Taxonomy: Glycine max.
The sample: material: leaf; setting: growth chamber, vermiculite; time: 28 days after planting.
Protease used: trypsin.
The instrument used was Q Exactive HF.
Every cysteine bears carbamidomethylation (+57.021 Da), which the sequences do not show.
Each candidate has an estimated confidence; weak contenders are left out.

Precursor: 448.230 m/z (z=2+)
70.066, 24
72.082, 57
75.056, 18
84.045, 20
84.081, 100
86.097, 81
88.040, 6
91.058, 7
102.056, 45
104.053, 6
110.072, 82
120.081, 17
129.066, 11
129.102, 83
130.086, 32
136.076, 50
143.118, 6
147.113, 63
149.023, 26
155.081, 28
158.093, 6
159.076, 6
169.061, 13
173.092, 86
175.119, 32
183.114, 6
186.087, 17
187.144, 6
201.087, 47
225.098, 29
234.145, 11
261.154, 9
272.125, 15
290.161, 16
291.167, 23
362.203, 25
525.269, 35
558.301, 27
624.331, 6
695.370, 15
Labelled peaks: 147.113: y1 +K; 234.145: y2 +S; 291.167: y3 +G; 362.203: y4 +A; 525.269: y5 +Y; 624.331: y6 +V; 695.370: y7 +A; 201.087: b2 +AE; 272.125: b3 +A; 129.102: y1-H2O; 130.086: y1-NH3; 173.092: a2; 72.082: imm. V; 84.045: imm. E-H2O; 84.081: imm. K-NH3; 102.056: imm. E; 136.076: imm. Y
Candidate: AEAVYAGSK
P(correct): 99%
Modifications: none
Formula: C39H62N10O14
Calculated mass: 894.4447 Da
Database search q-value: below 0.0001
Source protein: CSC1-like protein ERD4 (LOC100799097, I1MF04)
Protein's organism: Glycine max